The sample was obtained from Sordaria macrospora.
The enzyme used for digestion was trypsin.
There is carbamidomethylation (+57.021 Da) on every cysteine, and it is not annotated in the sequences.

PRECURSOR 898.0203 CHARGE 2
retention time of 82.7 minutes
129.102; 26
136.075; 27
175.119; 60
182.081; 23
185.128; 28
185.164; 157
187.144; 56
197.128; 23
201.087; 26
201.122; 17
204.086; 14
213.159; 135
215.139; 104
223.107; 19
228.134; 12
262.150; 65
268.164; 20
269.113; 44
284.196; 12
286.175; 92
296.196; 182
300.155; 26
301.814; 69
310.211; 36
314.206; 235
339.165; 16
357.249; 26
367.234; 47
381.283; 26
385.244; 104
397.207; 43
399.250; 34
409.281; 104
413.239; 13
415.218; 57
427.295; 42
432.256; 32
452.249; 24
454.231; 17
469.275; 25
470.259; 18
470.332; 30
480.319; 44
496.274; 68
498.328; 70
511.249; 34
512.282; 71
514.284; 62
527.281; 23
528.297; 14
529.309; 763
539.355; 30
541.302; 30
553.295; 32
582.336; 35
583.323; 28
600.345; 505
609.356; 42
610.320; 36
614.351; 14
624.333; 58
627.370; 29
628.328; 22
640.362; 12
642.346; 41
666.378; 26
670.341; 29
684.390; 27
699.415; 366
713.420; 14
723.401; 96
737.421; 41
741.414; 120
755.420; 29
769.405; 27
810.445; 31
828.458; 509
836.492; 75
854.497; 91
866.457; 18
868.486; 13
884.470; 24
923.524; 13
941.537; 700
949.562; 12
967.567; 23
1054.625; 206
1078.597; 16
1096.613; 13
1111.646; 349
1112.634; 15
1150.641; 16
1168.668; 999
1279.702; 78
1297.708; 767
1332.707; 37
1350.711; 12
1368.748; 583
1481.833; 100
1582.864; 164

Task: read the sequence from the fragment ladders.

The precursor at m/z 898.0203 with charge 2+ has a neutral mass of 1794.026 Da.

Take water plus a proton (19.018) as the start and read the y series from the C-terminus:
y1 175.119: +156.101 = R
y2 262.150: +87.031 = S
y4 432.256: +170.106 = a gap that could be A + V, or G + L/I
y5 529.309: +97.053 = P
y6 600.345: +71.036 = A
y7 699.415: +99.070 = V
y8 828.458: +129.043 = E
y9 941.537: +113.079 = L/I
y10 1054.625: +113.088 = L/I
y11 1111.646: +57.021 = G
y12 1168.668: +57.022 = G
y13 1297.708: +129.040 = E
y14 1368.748: +71.040 = A
y15 1481.833: +113.085 = L/I
y16 1582.864: +101.031 = T
From the final y ion to the full peptide (MH+): 212.17 = a gap that could be L/I + V

b ladder as read from the N-terminus, with a proton (1.007) as the base:
b2 213.159: +212.152 = a gap that could be L/I + V
b3 314.206: +101.047 = T
b4 427.295: +113.089 = L/I
b5 498.328: +71.033 = A
b6 627.370: +129.042 = E
b7 684.390: +57.020 = G
b8 741.414: +57.024 = G
b9 854.497: +113.083 = L/I
b11 1096.613: +242.116 = a gap that could be E + L/I, or N + Q

That gives (212.152 Da)TLAEGGLLEVAP(170.106 Da)SR; these steps do not settle the rest. L is written for L/I.

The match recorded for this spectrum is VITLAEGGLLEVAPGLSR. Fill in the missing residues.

VI weighs 212.152, for the gap of 212.152.
GL weighs 170.106, for the gap of 170.106.
Whole peptide: calculated 1794.025 Da, measured 1794.026.

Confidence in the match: secure, 99%
Labelled peaks: y1 = 175.119, y2 = 262.150, y4 = 432.256, y5 = 529.309, y6 = 600.345, y7 = 699.415, y8 = 828.458, y9 = 941.537, y10 = 1054.625, y11 = 1111.646, y12 = 1168.668, y13 = 1297.708, y14 = 1368.748, y15 = 1481.833, y16 = 1582.864, b2 = 213.159, b3 = 314.206, b4 = 427.295, b5 = 498.328, b6 = 627.370, b7 = 684.390, b8 = 741.414, b9 = 854.497, b11 = 1096.613, y5-NH3 = 512.282, y6-H2O = 582.336, y6-NH3 = 583.323, y8-H2O = 810.445, y9-H2O = 923.524, y13-H2O = 1279.702, b3-H2O = 296.196, b4-H2O = 409.281, b5-H2O = 480.319, b6-H2O = 609.356, b7-H2O = 666.378, b8-H2O = 723.401, b9-H2O = 836.492, b10-H2O = 949.562, a2 = 185.164, a5 = 470.332, a8 = 713.420, int. LA = 185.128, int. IT-CO = 187.144, int. IT-H2O = 197.128, int. AE = 201.087, int. LS = 201.122, int. IT = 215.139, int. GGL = 228.134, int. VAP = 268.164, int. GLL = 284.196, int. TLA = 286.175, int. EVA = 300.155, int. EVAP = 397.207, int. GLLE = 413.239, int. TLAE = 415.218